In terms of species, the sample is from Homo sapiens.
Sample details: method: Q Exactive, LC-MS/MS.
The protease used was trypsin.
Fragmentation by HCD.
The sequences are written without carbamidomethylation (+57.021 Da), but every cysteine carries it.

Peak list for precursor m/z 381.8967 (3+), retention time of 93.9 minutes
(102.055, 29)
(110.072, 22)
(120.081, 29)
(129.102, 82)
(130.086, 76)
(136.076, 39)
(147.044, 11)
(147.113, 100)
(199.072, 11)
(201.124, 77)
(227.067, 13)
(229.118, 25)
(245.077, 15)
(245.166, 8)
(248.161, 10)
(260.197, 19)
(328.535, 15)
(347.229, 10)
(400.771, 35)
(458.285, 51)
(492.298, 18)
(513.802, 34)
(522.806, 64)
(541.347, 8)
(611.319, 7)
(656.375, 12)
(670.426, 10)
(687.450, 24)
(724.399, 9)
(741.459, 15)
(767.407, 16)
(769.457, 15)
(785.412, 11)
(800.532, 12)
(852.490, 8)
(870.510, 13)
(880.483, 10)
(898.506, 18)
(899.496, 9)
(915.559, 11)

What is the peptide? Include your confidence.
VEDLARISLK
Est. probability: 0.99

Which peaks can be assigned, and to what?
147.113 (y1) | 129.102 (y1-H2O) | 201.124 (a2) | 130.086 (y1-NH3) | 522.806 (y9++) | 458.285 (y8++) | 400.771 (y7++) | 513.802 (y9-H2O++) | 102.055 (immonium E) | 229.118 (b2) | 687.450 (y6) | 260.197 (y2) | 245.077 (int ED) | 227.067 (int ED-H2O) | 800.532 (y7) | 915.559 (y8) | 670.426 (y6-NH3) | 347.229 (y3)

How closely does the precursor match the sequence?
The theoretical value, m/z 381.8959, yields a relative error of +2.0 ppm.

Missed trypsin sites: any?
No cut occurred after R6, so the count is 1.

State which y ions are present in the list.
y1, y2, y3, y6, y7, y8 and y9.